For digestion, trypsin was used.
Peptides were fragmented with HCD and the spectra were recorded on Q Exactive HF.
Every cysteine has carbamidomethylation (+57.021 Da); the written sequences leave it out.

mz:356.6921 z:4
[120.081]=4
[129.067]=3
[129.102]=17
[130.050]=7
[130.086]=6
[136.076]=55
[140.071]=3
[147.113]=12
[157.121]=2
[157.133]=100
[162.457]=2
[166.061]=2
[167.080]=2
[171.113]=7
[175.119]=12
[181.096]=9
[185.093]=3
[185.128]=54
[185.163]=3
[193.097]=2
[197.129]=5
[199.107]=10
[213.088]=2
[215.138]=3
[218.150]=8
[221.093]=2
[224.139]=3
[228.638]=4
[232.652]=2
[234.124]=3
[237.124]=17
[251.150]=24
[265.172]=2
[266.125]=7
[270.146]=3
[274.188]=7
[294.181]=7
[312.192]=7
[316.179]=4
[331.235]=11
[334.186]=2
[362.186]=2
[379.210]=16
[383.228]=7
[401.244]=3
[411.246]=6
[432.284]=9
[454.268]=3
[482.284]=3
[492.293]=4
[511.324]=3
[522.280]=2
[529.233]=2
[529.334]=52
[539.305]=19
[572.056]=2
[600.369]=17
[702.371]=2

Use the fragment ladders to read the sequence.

The uncharged mass of the precursor at m/z 356.6921 (4+) is 1422.739 Da.

y ladder (C-terminus first), start = water + proton (19.018):
y1 175.119: +156.101 = R
y2 274.188: +99.069 = V
y3 411.246: +137.058 = H
y4 482.284: +71.038 = A
y5 539.305: +57.021 = G
y6 702.371: +163.066 = Y
Last y -> MH+ (whole peptide): 721.38 = a gap of unknown composition

b series, N-terminal residue first, counted from a proton (1.007):
b2 251.150: +250.143 = a gap that fits H + L/I (order open)
b3 379.210: +128.060 = Q
b4 492.293: +113.083 = L/I

b 492.293 plus y 702.371 differs from the neutral mass plus two protons by 230.09 = a gap that fits E + T, or M + V (order open)

These steps get as far as [250.143 Da]QL[230.09 Da]YGAHVR, leaving the gaps open. Leu and Ile weigh the same, so both are written L.

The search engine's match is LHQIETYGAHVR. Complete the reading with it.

250.143 = LH (calculated 250.143)
230.09 = ET (calculated 230.090)
Whole peptide: calculated 1422.737 Da, measured 1422.739.

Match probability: 99%
Ions assigned:
* 175.119 = y1
* 274.188 = y2
* 411.246 = y3
* 482.284 = y4
* 539.305 = y5
* 702.371 = y6
* 251.150 = b2
* 379.210 = b3
* 492.293 = b4
* 522.280 = y5-NH3
* 362.186 = b3-NH3
* 266.125 = int(GAH)
* 136.076 = Y immonium